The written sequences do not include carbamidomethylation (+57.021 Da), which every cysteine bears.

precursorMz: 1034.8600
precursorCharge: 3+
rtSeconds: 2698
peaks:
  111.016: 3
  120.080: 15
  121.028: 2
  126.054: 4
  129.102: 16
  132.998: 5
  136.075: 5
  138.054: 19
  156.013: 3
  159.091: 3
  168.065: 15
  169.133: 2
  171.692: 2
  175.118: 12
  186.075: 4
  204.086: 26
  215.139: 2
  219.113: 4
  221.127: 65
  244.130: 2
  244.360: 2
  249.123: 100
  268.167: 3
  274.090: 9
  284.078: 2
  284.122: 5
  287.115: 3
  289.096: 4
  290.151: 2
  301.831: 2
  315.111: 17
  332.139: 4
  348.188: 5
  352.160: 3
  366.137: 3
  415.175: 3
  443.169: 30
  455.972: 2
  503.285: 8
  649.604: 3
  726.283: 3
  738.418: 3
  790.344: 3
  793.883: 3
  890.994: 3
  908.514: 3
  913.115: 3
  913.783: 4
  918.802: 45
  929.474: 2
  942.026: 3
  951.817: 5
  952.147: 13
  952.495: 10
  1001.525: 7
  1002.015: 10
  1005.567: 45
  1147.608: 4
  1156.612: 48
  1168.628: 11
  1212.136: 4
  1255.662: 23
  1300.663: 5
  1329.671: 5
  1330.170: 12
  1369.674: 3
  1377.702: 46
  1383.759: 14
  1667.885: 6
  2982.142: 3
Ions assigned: 175.118 [y1 +R], 738.418 [y6], 908.514 [y8 +GL], 1005.567 [y9 +P], 503.285 [y9(2+)], 1168.628 [y10 +Y], 1255.662 [y11 +S], 1383.759 [y12 +K], 1667.885 [y15 +GNI], 890.994 [y16(2+) +L], 1156.612 [y21(2+)], 1300.663 [y23(2+) +CQ], 1377.702 [y25(2+) +PG], 918.802 [y25(3+)], 951.817 [y26(3+) +V], 249.123 [b2 +TF], 348.188 [b3 +V], 790.344 [b7], 1147.608 [y21-18(2+)], 1212.136 [y22-17(2+)], 221.127 [a2], 215.139 [internal TL], 268.167 [internal PGL], 284.122 [internal PGE], 289.096 [internal CQ], 315.111 [internal PGC], 443.169 [internal PGCQ], 120.080 [imm. F], 136.075 [imm. Y], 952.147 [y26(3+) M+1]
Likeliest peptide: TFVPGCQPGEFTLGNIKSYPGLTSYLVR isolated at M+1 90%
Chemical formula: C142H217N35O41S | Cleavages seen: 13 of 27 | Source protein: Neutrophil gelatinase-associated lipocalin (LCN2, P80188) | Position in protein: 102-129 | Precursor neutral mass: 3101.558 Da (M+1 peak) | Residues whose order the peaks leave open: T1-F2, P4-G5, C6-Q7, P8-T12, G14-I16, G21-L22, T23-V27

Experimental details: organism=Homo sapiens. The sample: material: urine; clinical group: healthy; extract: protein fraction (ultrafiltration retentate, digested); fraction: fraction 6; method: LC-MS/MS, Q Exactive. Dissociation method: HCD.